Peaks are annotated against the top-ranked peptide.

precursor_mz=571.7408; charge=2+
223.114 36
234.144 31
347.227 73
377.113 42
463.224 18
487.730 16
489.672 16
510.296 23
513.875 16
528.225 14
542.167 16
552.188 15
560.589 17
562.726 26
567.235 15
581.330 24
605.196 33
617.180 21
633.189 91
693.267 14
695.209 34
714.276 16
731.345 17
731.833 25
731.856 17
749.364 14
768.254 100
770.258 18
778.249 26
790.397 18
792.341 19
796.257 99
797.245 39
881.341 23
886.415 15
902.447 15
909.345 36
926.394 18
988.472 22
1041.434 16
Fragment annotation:
234.144: y2
347.227: y3
510.296: y4
581.330: y5
605.196: a6
633.189: b6
778.249: b7-18
796.257: b7
881.341: a8
909.345: b8
926.394: y8
1041.434: y9
Top hit: TDGC(triox)HAYLSK (very likely)
Formula: C46H71N13O19S; Mass error: -3.4 ppm; Intensity explained: 43%; Cleavages seen: 6 of 9; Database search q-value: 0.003; Protein: Adenylyl cyclase-associated protein 1 (CAP1, Q01518); Position in protein: 413-422; Taxon: Homo sapiens; Residues whose order the peaks leave open: G3-H5, S9-K10

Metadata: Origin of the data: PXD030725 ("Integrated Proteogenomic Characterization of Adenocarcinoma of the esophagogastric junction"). The analysed material came from Homo sapiens. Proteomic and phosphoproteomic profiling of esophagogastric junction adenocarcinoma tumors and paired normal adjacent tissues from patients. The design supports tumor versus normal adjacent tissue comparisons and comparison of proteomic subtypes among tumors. Cleaved with trypsin. Instrument: autoflex.